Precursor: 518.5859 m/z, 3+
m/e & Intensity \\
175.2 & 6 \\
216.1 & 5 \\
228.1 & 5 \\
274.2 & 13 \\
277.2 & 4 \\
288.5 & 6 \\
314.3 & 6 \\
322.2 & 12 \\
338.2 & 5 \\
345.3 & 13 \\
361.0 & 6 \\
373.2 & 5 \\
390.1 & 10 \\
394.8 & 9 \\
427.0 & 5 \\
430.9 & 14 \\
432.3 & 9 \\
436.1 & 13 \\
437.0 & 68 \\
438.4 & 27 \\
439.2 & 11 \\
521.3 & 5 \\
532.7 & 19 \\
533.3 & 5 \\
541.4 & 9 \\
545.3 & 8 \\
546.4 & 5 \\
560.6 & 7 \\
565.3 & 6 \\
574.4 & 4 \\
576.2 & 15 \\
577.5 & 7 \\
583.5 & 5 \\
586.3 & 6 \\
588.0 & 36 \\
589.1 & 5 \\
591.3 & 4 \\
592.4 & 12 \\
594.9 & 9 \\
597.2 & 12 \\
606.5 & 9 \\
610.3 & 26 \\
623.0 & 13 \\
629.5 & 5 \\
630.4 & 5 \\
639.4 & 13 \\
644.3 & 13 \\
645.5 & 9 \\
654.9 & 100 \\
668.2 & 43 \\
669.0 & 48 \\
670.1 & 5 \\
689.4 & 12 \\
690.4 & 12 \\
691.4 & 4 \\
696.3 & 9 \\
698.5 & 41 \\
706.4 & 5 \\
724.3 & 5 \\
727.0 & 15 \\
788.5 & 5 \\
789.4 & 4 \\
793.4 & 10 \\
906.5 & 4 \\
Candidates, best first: {"TGSPM[Oxidation]FEVLTHYR": "99%"}
Mods: oxidation on M5
Error: +0.9 ppm
Bonds covered: 10 of 12
Protein's organism: Bdellovibrio bacteriovorus
Interpreted peaks: 654.9 [y10^2+] | 437.0 [y10^3+] | 698.5 [y11^2+] | 532.7 [y8^2+] | 727.0 [y12^2+] | 576.2 [y4] | 345.3 [y5^2+] | 689.4 [y5] | 606.5 [y9^2+] | 394.8 [y6^2+] | 175.2 [y1] | 338.2 [y2] | 228.1 [b3-H2O] | 788.5 [y6]

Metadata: Recorded for this sample: organism: Bdellovibrio bacteriovorus; material: cells; extract: sucrose gradient top fraction (soluble cytosolic proteins); method: LTQ Orbitrap Velos, CID, 120 min stepped gradient. The proteins were cleaved with trypsin. How were the ions fragmented? By CID. Fragments were measured at unit resolution, so match them within 0.5 m/z.